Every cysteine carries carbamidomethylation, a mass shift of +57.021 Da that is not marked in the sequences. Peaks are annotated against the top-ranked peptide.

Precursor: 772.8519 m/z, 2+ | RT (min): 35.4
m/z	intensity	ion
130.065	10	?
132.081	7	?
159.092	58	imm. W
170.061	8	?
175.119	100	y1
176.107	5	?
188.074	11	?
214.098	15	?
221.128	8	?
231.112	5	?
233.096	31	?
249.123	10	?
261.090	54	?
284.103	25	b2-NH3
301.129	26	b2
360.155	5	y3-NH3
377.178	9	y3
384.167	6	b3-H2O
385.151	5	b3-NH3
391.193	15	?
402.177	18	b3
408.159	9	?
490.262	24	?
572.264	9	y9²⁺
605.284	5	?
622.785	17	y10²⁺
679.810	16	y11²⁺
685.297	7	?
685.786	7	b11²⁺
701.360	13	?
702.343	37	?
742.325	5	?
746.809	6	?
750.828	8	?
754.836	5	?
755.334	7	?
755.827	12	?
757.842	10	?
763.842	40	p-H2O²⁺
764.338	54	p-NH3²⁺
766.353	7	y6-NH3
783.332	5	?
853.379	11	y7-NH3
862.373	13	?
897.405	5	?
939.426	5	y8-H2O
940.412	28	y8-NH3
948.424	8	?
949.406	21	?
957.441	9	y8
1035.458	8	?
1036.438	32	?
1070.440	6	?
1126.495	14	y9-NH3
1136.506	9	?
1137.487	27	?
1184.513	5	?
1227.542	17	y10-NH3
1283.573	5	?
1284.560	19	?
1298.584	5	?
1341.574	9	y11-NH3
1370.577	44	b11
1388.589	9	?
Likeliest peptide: WNTWSSSYRSDR (almost certain)
Formula: C67H93N21O22; Mass error: +5.7 ppm; Share of listed intensity explained: 52%; Bond coverage: 6 of 11; Organism: Homo sapiens; Stretches of unproven order: S5-R9, S10-D11

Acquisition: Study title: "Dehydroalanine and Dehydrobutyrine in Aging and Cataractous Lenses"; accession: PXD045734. Sample from Homo sapiens. Recorded for this sample: material: lens fiber cells; extract: urea-insoluble fraction; lens region: inner nucleus. Proteins were digested with trypsin. Spectra were acquired by HCD fragmentation; the instrument was Q Exactive.